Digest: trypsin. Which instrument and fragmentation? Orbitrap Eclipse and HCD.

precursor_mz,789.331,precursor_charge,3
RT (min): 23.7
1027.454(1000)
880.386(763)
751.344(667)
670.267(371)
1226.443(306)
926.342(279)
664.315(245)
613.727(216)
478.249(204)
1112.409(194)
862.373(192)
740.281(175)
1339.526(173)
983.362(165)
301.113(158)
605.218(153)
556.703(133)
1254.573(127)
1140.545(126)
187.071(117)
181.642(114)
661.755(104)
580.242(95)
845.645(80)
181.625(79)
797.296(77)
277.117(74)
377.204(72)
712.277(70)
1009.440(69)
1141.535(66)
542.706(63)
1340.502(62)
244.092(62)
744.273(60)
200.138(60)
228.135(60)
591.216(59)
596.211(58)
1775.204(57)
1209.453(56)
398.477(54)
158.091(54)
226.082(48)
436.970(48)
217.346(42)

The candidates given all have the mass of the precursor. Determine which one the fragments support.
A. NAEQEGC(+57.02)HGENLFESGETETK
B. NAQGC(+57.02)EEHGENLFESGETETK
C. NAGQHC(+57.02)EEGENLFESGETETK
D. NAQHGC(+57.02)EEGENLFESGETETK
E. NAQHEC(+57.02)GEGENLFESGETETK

The answer is NAQHEC(+57.02)GEGENLFESGETETK, option E.

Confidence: high
Fragment annotation:
| m/z | ion |
|---|---|
| 1027.45 | y9 |
| 880.39 | y8 |
| 751.34 | y7 |
| 670.27 | b12(2+) |
| 1226.44 | b11 |
| 926.34 | b8 |
| 664.32 | y6 |
| 613.73 | b11(2+) |
| 478.25 | y4 |
| 1112.41 | b10 |
| 862.37 | y8-18 |
| 740.28 | b6 |
| 1339.53 | b12 |
| 983.36 | b9 |
| 301.11 | int GEN |
| 605.22 | b11-17(2+) |
| 556.70 | b10(2+) |
| 1254.57 | y11 |
| 1140.55 | y10 |
| 187.07 | int GE |
| 661.76 | b12-17(2+) |
| 580.24 | b5 |
| 797.30 | b7 |
| 277.12 | int FE |
| 377.20 | y3 |
| 712.28 | a6 |
| 1009.44 | y9-18 |
| 244.09 | int EN |
| 200.14 | int NL-28 |
| 228.14 | int NL |
| 158.09 | a2 |
| 226.08 | int EN-18 |